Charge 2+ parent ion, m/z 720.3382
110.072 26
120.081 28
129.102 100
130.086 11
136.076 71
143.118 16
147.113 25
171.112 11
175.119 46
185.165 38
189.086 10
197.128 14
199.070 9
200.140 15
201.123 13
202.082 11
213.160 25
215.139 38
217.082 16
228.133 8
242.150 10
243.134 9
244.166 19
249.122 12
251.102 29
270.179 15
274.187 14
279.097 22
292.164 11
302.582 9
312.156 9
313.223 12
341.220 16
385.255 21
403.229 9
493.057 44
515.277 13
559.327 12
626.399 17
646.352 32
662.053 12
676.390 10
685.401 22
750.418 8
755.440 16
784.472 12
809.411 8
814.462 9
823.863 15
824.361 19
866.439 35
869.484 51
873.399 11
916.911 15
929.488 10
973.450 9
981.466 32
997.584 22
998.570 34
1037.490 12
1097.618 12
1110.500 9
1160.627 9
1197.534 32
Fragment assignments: {"y1+": 175.119, "y2+": 274.187, "y3+": 403.229, "y5+": 559.327, "y6+": 646.352, "y7+": 809.411, "y8+": 866.439, "y9+": 981.466, "y10+": 1110.500, "y11+": 1197.534, "b2+": 243.134, "b3-H2O+": 312.156, "a2+": 215.139, "Imm-Y": 136.076}
Candidate: ELSEDGYSGVEVR
Reliability: 0.99
Also possible: none
Monoisotopic mass: 1438.6576 Da | Error: +2.9 ppm | Explained intensity: 28% | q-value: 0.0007 | Protein match: 40S ribosomal protein S3 (RpS3, A0A077CUU1) | Taxon: Tenebrio molitor | Observed mass: 1438.662 Da
Probably co-isolated: VGLAVDVVGQAGKPK [z=2] - y1+ 147.113, y2+ 244.166, b3+ 270.179, b4+ 341.220, y7+ 685.401, y8+ 784.472

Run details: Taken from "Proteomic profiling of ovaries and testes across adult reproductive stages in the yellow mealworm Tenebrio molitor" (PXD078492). This one is from Tenebrio molitor. The study profiles the proteomes of adult yellow mealworm gonads to follow reproductive ageing. Ovaries and testes were taken from one eclosion cohort at 1, 20 and 50 days after eclosion: newly emerged adults, peak oviposition and post-peak. Experimental condition: material: ovary; time: 1 days post-eclosion. Proteins were cut into peptides with trypsin. Instrument and fragmentation method: Q Exactive HF, HCD.